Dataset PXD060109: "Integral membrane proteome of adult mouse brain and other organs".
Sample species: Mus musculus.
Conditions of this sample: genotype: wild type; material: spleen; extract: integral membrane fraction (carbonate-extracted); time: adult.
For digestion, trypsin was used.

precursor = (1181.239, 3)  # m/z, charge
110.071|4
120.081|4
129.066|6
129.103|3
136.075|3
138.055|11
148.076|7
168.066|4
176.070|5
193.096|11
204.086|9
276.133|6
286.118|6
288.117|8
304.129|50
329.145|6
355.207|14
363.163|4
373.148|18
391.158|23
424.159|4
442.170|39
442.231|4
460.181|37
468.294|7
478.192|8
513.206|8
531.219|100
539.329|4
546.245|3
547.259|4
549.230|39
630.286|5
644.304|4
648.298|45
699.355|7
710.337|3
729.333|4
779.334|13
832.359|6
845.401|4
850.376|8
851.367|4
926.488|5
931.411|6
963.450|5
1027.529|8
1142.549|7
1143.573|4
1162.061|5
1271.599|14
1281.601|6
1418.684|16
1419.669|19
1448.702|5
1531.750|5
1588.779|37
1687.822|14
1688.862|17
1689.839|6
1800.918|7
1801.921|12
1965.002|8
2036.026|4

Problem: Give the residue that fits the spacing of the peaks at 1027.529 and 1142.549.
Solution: A residue mass of 115.027, that of aspartate (D), matches the observed gap of 115.020.

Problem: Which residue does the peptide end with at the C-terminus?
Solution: K, that is, lysine.

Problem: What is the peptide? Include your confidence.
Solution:
* (+27.99)-FQSSAVMALQEASEAYLVGLFEDTNLC(+57.02)AIHAK (prob. 90%)

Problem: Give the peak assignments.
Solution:
y3	355.207
y4	468.294
y5	539.329
y6	699.355
y8	926.488
y9	1027.529
y10	1142.549
y11	1271.599
y12	1418.684
y13	1531.750
y14	1588.779
y15	1687.822
y16	1800.918
b1	176.070
b2	304.129
b3	391.158
b4	478.192
b5	549.230
b6	648.298
b7	779.334
b8	850.376
b9	963.450
y1-H2O	129.103
y23-NH3 2+	1281.601
b2-H2O	286.118
b3-H2O	373.148
b4-H2O	460.181
b5-H2O	531.219
b6-H2O	630.286
b8-H2O	832.359
a1	148.076
a2	276.133
a3	363.163
internal EAS	288.117
internal QEA	329.145
internal ALQE	442.231
Imm-H	110.071
Imm-F	120.081
Imm-Y	136.075
y16 isotope	1801.921

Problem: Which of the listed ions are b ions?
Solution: b1, b2, b3, b4, b5, b6, b7, b8 and b9.

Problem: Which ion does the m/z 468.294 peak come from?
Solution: m/z 468.294: y4, the last 4 residues (IHAK), charge 1+.

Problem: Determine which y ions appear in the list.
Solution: y3, y4, y5, y6, y8, y9, y10, y11, y12, y13, y14, y15 and y16.